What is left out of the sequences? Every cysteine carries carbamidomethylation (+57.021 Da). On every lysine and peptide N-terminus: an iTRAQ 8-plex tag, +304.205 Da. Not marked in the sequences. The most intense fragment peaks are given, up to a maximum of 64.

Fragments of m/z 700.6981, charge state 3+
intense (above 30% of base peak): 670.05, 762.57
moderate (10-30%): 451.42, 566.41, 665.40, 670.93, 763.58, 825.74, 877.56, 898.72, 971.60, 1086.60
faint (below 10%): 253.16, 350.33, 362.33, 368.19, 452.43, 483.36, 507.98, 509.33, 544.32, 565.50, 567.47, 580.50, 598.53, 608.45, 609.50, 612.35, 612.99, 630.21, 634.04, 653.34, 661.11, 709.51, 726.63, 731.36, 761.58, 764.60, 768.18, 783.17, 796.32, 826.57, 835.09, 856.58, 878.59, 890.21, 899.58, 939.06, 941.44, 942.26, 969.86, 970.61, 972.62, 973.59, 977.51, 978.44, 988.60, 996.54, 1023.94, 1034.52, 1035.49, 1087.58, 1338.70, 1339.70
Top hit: GFVTFDDHDPVDK
Chance of being right: 0.99
Molecular formula: C81[13C]14H142N22[15N]2O29; Precursor error: -2.9 ppm; Intensity explained: 73%; Bonds covered: 12 of 12; Specificity: one end was not made by the enzyme
Assigned peaks: 670.05 -> b_9 2+; 762.57 -> y_4; 763.58 -> y_4 M+1; 451.42 -> y_1; 665.40 -> y_3; 971.60 -> b_6; 877.56 -> y_5; 1086.60 -> b_7; 825.74 -> b_12 2+; 566.41 -> y_2; 661.11 -> b_9-H2O 2+; 565.50 -> y_7 2+; 1087.58 -> b_7 M+1; 972.62 -> b_6 M+1; 608.45 -> b_3; 612.35 -> b_8 2+; 509.33 -> b_2; 507.98 -> y_6 2+; 768.18 -> b_11 2+; 709.51 -> b_4; 878.59 -> y_5 M+1; 856.58 -> b_5; 452.43 -> y_1 M+1; 1338.70 -> b_9; 362.33 -> b_1; 609.50 -> b_3 M+1; 567.47 -> y_2 M+1; 1339.70 -> b_9 M+1

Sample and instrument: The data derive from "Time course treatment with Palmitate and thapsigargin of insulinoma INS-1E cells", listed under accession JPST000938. The biological material was derived from Rattus rattus. The sample: material: INS-1E insulinoma cells; strain: INS-1E. The protein sample was treated with trypsin for digestion. Fragmentation was carried out by CID, with LTQ Orbitrap Velos as the instrument. Fragment m/z values are accurate only to about 0.5.